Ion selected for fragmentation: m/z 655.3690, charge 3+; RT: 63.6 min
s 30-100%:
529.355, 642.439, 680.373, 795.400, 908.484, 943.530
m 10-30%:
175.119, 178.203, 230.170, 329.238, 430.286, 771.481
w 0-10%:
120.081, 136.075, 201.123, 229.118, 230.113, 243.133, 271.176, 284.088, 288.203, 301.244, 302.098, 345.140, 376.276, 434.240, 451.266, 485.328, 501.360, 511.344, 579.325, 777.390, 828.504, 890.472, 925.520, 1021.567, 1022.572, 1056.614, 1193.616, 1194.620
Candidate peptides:
* (+229.16)-VTVLEGDILDTQYLR (prob. 0.99)
Mods: a TMT 6/10/11-plex tag on the N-terminus
Share of listed intensity explained: 93%
Bond coverage: 14 of 14
Assigned peaks:
175.12 → y1
288.20 → y2
451.27 → y3
579.33 → y4
680.37 → y5
795.40 → y6
908.48 → y7
1021.57 → y8
1193.62 → y10
329.24 → b1
430.29 → b2
529.36 → b3
642.44 → b4
771.48 → b5
828.50 → b6
943.53 → b7
1056.61 → b8
271.18 → y2-17
434.24 → y3-17
777.39 → y6-18
890.47 → y7-18
511.34 → b3-18
925.52 → b7-18
301.24 → a1
501.36 → a3
201.12 → int. TV
229.12 → int. DI
230.11 → int. TQ
243.13 → int. LE
284.09 → int. EGD-18
302.10 → int. EGD
345.14 → int. DTQ
136.08 → imm Y
230.17 → whole tag
1022.57 → y8 M+1
1194.62 → y10 M+1

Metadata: Source organism: Mus musculus. Digestion protease: trypsin. These are HCD spectra acquired on Orbitrap Fusion Lumos.